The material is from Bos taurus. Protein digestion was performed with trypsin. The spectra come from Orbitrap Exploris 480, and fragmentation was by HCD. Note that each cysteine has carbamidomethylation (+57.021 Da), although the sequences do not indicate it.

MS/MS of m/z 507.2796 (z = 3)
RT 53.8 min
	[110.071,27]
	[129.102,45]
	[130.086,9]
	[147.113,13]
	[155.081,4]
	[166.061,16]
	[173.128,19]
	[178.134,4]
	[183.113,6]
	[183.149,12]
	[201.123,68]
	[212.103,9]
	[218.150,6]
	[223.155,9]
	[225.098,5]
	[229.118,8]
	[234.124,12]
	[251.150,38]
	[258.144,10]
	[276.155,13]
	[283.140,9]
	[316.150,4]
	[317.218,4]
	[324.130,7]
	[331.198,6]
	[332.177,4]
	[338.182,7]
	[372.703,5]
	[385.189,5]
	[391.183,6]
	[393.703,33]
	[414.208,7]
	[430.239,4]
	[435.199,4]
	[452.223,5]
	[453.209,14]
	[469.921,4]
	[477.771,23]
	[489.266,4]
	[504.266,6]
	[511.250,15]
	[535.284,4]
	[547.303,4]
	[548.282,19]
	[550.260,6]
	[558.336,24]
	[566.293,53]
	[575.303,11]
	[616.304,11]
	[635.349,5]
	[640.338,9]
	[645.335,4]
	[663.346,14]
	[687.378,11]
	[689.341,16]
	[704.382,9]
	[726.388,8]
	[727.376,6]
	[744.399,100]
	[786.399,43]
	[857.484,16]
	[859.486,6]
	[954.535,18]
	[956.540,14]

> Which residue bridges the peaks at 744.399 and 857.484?
The gap is 113.085, which matches leucine or isoleucine (L/I), residue mass 113.084.

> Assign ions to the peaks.
110.071: immonium H, 129.102: y1-H2O+, 130.086: y1-NH3+, 147.113: y1+, 173.128: int. SL-CO, 183.113: int. SL-H2O, 201.123: int. SL, 223.155: a2+, 225.098: int. HS, 229.118: int. LD, 251.150: b2+, 316.150: int. SLD, 331.198: y3+, 332.177: b6++, 338.182: b3+, 372.703: y7++, 414.208: int. GEAR, 453.209: int. HSLD, 477.771: y9++, 535.284: y10++, 548.282: b5-H2O+, 558.336: y5+, 566.293: b5+, 635.349: y12++, 645.335: b6-H2O+, 663.346: b6+, 687.378: y6+, 726.388: y7-H2O+, 727.376: y7-NH3+, 744.399: y7+, 857.484: y8+, 954.535: y9+

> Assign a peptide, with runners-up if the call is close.
LHSLDPLGEARPSK (0.99)

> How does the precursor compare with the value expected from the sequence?
+1.0 ppm, based on a calculated m/z of 507.2791.

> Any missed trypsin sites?
No.

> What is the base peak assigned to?
m/z: 744.399 | Ion: y7+ | Description: the last 7 residues (GEARPSK), charge 1+